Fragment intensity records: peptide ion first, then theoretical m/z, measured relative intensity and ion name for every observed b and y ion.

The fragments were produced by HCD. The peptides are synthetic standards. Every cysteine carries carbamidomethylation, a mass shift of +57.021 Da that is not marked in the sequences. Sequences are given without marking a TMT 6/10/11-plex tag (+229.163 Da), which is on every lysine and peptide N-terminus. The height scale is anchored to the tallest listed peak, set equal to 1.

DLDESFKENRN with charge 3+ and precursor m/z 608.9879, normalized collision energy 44
133.061=0.07 y1 / 289.162=0.35 y2 / 345.197=1.00 b1 / 403.205=0.20 y3 / 445.256=0.02 y5 2+ / 458.281=0.19 b2 / 532.247=0.04 y4 / 562.307=0.02 y7 2+ / 573.308=0.66 b3 / 626.828=0.03 y8 2+ /
647.358=0.05 b7 2+ / 702.351=0.19 b4 / 711.879=0.04 b8 2+ / 740.883=0.01 y10 2+ / 768.901=0.05 b9 2+ / 789.383=0.15 b5 / 936.451=0.05 b6

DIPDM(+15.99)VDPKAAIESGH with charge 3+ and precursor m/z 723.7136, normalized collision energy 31
156.077=0.97 y1 / 213.098=0.24 y2 / 300.130=0.29 y3 / 345.197=0.23 b1 / 429.173=0.15 y4 / 458.281=0.35 b2 / 542.257=0.06 y5 / 569.825=1.00 y9 2+ / 613.294=0.04 y6 / 627.338=0.06 y10 2+ /
670.361=0.30 b4 / 684.331=0.04 y7 / 743.405=0.06 b9 2+ / 750.390=0.03 y12 2+ / 778.923=0.04 b10 2+ / 814.442=0.08 b11 2+ / 817.396=0.06 b5 / 870.984=0.08 b12 2+ / 916.465=0.02 b6 / 935.505=0.09 b13 2+ /
979.021=0.04 b14 2+ / 1007.532=0.16 b15 2+ / 1031.492=0.26 b7 / 1138.642=0.05 y9

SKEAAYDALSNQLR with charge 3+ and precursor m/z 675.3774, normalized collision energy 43
175.119=0.44 y1 / 288.203=0.07 y2 / 317.202=0.09 b1 / 337.734=0.05 b2 2+ / 402.255=0.36 b3 2+ / 416.262=0.05 y3 / 437.774=0.26 b4 2+ / 473.292=0.27 b5 2+ / 530.305=0.05 y4 / 554.824=0.12 b6 2+ /
612.337=1.00 b7 2+ / 617.337=0.14 y5 / 647.856=0.37 b8 2+ / 674.460=0.01 b2 / 704.398=0.06 b9 2+ / 730.421=0.07 y6 / 747.914=0.02 b10 2+ / 801.458=0.40 y7 / 803.503=0.05 b3 / 804.935=0.02 b11 2+ /
874.540=0.03 b4 / 916.485=0.09 y8 / 925.507=0.02 b13 2+ / 945.577=0.02 b5 / 1079.548=0.05 y9 / 1150.585=0.04 y10 / 1221.622=0.05 y11 / 1223.667=0.04 b7 / 1350.665=0.02 y12

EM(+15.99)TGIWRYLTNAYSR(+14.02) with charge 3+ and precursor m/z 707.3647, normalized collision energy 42
189.135=1.00 y1 / 276.167=0.09 y2 / 359.213=0.34 b1 / 439.230=0.14 y3 / 506.248=0.04 b2 / 510.267=0.18 y4 / 579.307=0.09 y9 2+ / 607.296=0.13 b3 / 624.310=0.28 y5 / 664.317=0.19 b4 /
672.346=0.10 y10 2+ / 698.368=0.05 b9 2+ / 725.358=0.51 y6 / 748.892=0.05 b10 2+ / 757.399=0.93 y12 2+ / 777.401=0.14 b5 / 805.914=0.07 b11 2+ / 807.923=0.19 y13 2+ / 838.442=0.35 y7 / 841.432=0.05 b12 2+ /
1001.505=0.45 y8

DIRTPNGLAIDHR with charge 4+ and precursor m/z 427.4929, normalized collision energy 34
156.593=0.05 y2 2+ / 175.119=0.19 y1 / 214.106=0.04 y3 2+ / 270.648=0.05 y4 2+ / 306.167=0.04 y5 2+ / 307.695=0.03 b3 2+ / 312.178=0.91 y2 / 345.197=0.18 b1 / 358.219=0.10 b4 2+ / 427.205=0.22 y3 /
458.281=0.01 b2 / 463.766=0.15 b6 2+ / 492.277=1.00 b7 2+ / 540.289=0.14 y4 / 548.819=0.41 b8 2+ / 584.338=0.32 b9 2+ / 611.326=0.17 y5 / 698.393=0.05 b11 2+ / 983.547=0.01 b7

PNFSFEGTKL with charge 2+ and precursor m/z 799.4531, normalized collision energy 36
441.266=0.65 b2 / 489.360=0.37 y2 / 588.334=0.61 b3 / 590.407=0.25 y3 / 647.429=1.00 y4 / 675.366=0.51 b4 / 733.906=0.48 b9 2+ / 776.472=0.50 y5 / 822.435=0.33 b5 / 923.540=0.48 y6 /
951.477=0.62 b6 / 1008.499=0.17 b7 / 1010.572=0.52 y7 / 1109.547=0.23 b8 / 1157.640=0.31 y8 / 1271.683=0.15 y9

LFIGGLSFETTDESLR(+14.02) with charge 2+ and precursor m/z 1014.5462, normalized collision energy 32
189.135=0.35 y1 / 302.219=0.05 y2 / 343.254=0.84 b1 / 389.251=0.20 y3 / 490.323=1.00 b2 / 518.293=0.63 y4 / 603.407=0.55 b3 / 633.320=0.06 y5 / 660.428=0.23 b4 / 717.450=0.19 b5 /
830.534=0.25 b6 / 835.416=0.15 y7 / 917.566=0.15 b7 / 964.458=0.10 y8 / 1064.634=0.07 b8 / 1111.527=0.08 y9 / 1193.677=0.11 b9 / 1198.559=0.22 y10 / 1294.724=0.05 b10 / 1311.643=0.05 y11 /
1368.664=0.13 y12 / 1425.686=0.38 y13 / 1510.799=0.14 b12 / 1538.770=0.17 y14 / 1685.838=0.24 y15 / 1839.958=0.05 b15

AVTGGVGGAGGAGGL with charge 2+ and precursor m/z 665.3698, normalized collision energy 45
132.102=0.23 y1 / 189.123=0.15 y2 / 246.145=0.07 y3 / 301.207=0.36 b1 / 400.276=0.30 b2 / 501.323=0.15 b3 / 558.345=0.18 b4 / 615.366=1.00 b5 / 714.435=0.20 b6 / 771.456=0.15 b7 /
828.478=0.28 b8 / 899.515=0.02 b9 / 956.536=0.02 b10 / 1013.558=0.02 b11

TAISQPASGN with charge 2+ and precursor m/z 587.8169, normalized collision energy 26
133.061=0.11 y1 / 190.082=0.07 y2 / 277.114=0.14 y3 / 445.204=0.35 y5 / 515.339=0.11 b3 / 602.371=0.10 b4 / 730.430=1.00 b5 / 898.520=0.35 b7 / 985.552=0.12 b8 / 1042.573=0.07 b9

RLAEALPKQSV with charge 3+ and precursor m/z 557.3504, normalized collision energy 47
118.086=0.08 y1 / 193.639=0.13 b1 2+ / 205.118=0.08 y2 / 250.181=0.03 b2 2+ / 285.700=0.07 b3 2+ / 333.177=0.01 y3 / 350.221=1.00 b4 2+ / 385.740=0.39 b5 2+ / 442.282=0.14 b6 2+ / 490.808=0.04 b7 2+ /
499.355=0.03 b2 / 570.393=0.08 b3 / 669.437=0.04 b8 2+ / 690.435=0.12 y4 / 699.435=0.53 b4 / 770.472=0.34 b5 / 787.488=0.24 y5 / 883.556=0.11 b6 / 980.609=0.01 b7

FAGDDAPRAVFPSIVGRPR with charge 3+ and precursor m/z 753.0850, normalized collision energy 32
175.119=0.12 y1 / 272.172=0.17 y2 / 377.239=0.12 b1 / 441.269=0.02 y8 2+ / 448.276=0.05 b2 / 514.804=0.03 y9 2+ / 530.275=0.07 b8 2+ / 615.327=0.02 b10 2+ / 620.324=0.37 b4 / 688.862=0.07 b11 2+ /
726.433=0.08 y13 2+ / 735.351=0.76 b5 / 737.388=0.04 b12 2+ / 761.952=1.00 y14 2+ / 780.904=0.05 b13 2+ / 806.388=0.10 b6 / 819.465=0.32 y15 2+ / 837.446=0.03 b14 2+ / 881.532=0.06 y8 / 905.490=0.04 y17 2+ /
941.008=0.05 y18 2+ / 993.542=0.04 b17 2+ / 1042.068=0.09 b18 2+

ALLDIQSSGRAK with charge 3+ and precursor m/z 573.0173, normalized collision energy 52
301.207=0.70 b1 / 302.211=0.06 y3 2+ / 330.721=0.02 y4 2+ / 374.237=0.02 y5 2+ / 376.276=0.28 y1 / 414.291=0.57 b2 / 417.753=0.01 y6 2+ / 447.313=0.28 y2 / 481.783=0.01 y7 2+ / 527.375=0.20 b3 /
538.325=0.06 y8 2+ / 642.402=1.00 b4 / 747.467=0.02 y5 / 755.486=0.06 b5 / 834.500=0.04 y6 / 883.545=0.02 b6 / 962.558=0.03 y7 / 1075.642=0.03 y8 / 1190.669=0.02 y9 / 1303.753=0.01 y10

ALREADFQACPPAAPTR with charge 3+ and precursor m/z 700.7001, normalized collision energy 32
175.119=0.43 y1 / 285.700=0.06 b3 2+ / 301.207=0.13 b1 / 306.677=0.15 y6 2+ / 350.221=0.05 b4 2+ / 355.203=0.14 y7 2+ / 373.219=0.16 y3 / 385.740=0.03 b5 2+ / 414.291=0.07 b2 / 443.253=1.00 b6 2+ /
444.257=0.15 y4 / 515.294=0.15 y5 / 516.787=0.08 b7 2+ / 580.817=0.55 b8 2+ / 612.346=0.52 y6 / 616.335=0.21 b9 2+ / 696.351=0.23 b10 2+ / 709.399=0.85 y7 / 869.430=0.27 y8 / 885.499=0.25 b6 /
940.467=0.23 y9 / 963.491=0.09 b16 2+ / 1032.568=0.09 b7 / 1068.526=0.06 y10 / 1160.626=0.08 b8 / 1215.594=0.25 y11 / 1231.663=0.08 b9 / 1391.694=0.06 b10